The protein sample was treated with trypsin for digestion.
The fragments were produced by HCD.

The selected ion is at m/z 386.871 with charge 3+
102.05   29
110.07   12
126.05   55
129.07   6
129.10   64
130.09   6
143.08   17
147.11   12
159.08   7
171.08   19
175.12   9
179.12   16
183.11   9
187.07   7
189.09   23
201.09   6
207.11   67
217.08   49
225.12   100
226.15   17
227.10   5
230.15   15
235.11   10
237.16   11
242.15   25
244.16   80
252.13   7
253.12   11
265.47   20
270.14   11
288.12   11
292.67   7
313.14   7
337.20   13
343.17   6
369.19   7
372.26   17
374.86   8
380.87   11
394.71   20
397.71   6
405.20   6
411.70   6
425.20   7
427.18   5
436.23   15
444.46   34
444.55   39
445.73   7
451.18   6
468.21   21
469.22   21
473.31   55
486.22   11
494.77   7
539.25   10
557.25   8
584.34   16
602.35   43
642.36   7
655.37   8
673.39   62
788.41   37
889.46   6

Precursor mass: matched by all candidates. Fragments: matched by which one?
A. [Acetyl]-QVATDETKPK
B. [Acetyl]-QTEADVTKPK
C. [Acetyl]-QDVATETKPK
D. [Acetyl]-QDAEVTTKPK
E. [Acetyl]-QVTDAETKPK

Chosen: E ([Acetyl]-QVTDAETKPK).

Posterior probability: 0.99
Peak labels:
102.05: immonium E
129.10: y1-H2O
130.09: y1-NH3
143.08: a1
147.11: y1
159.08: int. DA-CO
171.08: b1
187.07: int. DA
189.09: int. TD-CO
201.09: int. AE
217.08: int. TD
226.15: y2-H2O
230.15: int. TK
237.16: y4²⁺
242.15: a2
244.16: y2
252.13: b2-H2O
253.12: b2-NH3
270.14: b2
288.12: int. TDA
292.67: y5-H2O²⁺
337.20: y6²⁺
372.26: y3
380.87: p-H2O³⁺
394.71: y7²⁺
436.23: y8-H2O²⁺
468.21: b4-H2O
473.31: y4
486.22: b4
494.77: y9²⁺
539.25: b5-H2O
557.25: b5
584.34: y5-H2O
602.35: y5
655.37: y6-H2O
673.39: y6
788.41: y7
889.46: y8